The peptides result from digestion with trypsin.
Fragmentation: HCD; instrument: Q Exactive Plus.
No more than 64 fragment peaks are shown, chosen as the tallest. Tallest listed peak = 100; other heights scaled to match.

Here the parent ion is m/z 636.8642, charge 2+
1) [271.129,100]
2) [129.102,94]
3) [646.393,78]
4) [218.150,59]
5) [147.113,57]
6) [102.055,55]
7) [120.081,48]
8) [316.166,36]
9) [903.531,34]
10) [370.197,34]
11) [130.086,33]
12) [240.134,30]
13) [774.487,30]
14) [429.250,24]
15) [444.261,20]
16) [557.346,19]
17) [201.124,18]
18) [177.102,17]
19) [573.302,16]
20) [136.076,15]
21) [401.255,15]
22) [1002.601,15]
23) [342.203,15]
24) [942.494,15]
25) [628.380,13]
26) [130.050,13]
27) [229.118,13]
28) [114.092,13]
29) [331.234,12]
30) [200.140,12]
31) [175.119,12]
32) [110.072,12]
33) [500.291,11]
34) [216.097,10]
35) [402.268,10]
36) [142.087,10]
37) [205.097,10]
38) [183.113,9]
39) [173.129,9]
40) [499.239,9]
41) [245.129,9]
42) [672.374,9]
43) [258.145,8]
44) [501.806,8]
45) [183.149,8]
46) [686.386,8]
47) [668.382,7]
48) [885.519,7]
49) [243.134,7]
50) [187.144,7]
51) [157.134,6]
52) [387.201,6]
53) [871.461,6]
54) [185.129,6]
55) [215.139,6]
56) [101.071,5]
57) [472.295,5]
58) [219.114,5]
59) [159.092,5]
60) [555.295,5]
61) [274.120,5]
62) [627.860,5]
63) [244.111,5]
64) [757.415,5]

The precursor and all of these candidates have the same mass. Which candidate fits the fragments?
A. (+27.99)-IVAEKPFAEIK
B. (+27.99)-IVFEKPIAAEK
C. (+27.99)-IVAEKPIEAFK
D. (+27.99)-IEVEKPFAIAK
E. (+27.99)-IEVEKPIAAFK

Option D: (+27.99)-IEVEKPFAIAK. Matching b and y ions: 2 for A, 3 for B, 2 for C, 15 for D and 10 for E.

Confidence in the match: probable
Peaks accounted for:
m/z 102.06: imm. E
m/z 114.09: a1
m/z 120.08: imm. F
m/z 129.10: y1-H2O
m/z 130.09: y1-NH3
m/z 142.09: b1
m/z 147.11: y1
m/z 157.13: internal-AI-CO
m/z 185.13: internal-AI
m/z 200.14: y2-H2O
m/z 201.12: y2-NH3
m/z 218.15: y2
m/z 219.11: internal-FA
m/z 229.12: internal-EV
m/z 240.13: internal-EK-H2O
m/z 243.13: a2
m/z 245.13: internal-PF
m/z 258.15: internal-EK
m/z 271.13: b2
m/z 316.17: internal-PFA
m/z 331.23: y3
m/z 342.20: a3
m/z 370.20: b3
m/z 402.27: y4
m/z 429.25: internal-PFAI
m/z 444.26: internal-KPFA
m/z 499.24: b4
m/z 500.29: internal-PFAIA
m/z 501.81: y9++
m/z 555.30: b10-NH3++
m/z 627.86: parent-H2O++
m/z 646.39: y6
m/z 774.49: y7
m/z 871.46: b7
m/z 885.52: y8-H2O
m/z 903.53: y8
m/z 942.49: b8
m/z 1002.60: y9